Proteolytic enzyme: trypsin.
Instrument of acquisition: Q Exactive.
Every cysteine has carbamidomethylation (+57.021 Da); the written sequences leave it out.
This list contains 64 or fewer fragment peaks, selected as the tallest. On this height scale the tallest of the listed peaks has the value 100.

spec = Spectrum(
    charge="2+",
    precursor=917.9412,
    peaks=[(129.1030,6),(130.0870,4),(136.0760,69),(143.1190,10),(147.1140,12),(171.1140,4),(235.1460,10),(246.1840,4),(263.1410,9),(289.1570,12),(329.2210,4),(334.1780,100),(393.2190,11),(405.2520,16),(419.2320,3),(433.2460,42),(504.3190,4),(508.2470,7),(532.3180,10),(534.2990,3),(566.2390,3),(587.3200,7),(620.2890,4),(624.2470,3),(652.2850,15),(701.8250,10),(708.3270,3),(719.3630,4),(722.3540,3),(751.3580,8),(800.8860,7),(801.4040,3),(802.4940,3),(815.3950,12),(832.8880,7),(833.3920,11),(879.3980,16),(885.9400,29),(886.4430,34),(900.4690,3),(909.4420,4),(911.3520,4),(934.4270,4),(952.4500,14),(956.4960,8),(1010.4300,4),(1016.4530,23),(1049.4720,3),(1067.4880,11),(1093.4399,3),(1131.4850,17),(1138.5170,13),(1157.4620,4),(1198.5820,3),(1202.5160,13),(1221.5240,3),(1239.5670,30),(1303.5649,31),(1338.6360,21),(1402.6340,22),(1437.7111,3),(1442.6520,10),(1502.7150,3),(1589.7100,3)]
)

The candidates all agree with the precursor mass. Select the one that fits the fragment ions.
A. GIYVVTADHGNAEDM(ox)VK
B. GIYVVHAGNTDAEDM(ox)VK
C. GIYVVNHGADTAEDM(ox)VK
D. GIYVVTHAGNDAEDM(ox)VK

A fits best. b and y ion matches: 24 for A, 18 for B, 18 for C and 19 for D.

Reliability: 0.99
Fragment annotation:
ion	m/z
b3	334.18
imm(Y)	136.08
b4	433.25
precursor-64^2+ 13C	886.44
y12	1303.56
y12-64	1239.57
precursor-64^2+	885.94
y9	1016.45
y13	1402.63
y13-64	1338.64
y10	1131.49
a4	405.25
y8	879.40
y12^2+	652.29
y9-64	952.45
y11	1202.52
y11-64	1138.52
y1	147.11
y8-64	815.40
y3	393.22
y15^2+ 13C	833.39
y10-64	1067.49
YV-28 internal	235.15
y13^2+	701.83
b14	1442.65
b5	532.32
a2	143.12
YV internal	263.14
y14^2+	751.36
b9	956.50
y4	508.25
y15^2+	832.89
y15-64^2+	800.89
y1-18	129.10
b2	171.11
a5	504.32
y2	246.18
y1-17	130.09
y12-64^2+	620.29
y3-64	329.22
precursor-17^2+	909.44
y14-64	1437.71
y6	708.33
b15	1589.71
y10^2+	566.24
b12	1198.58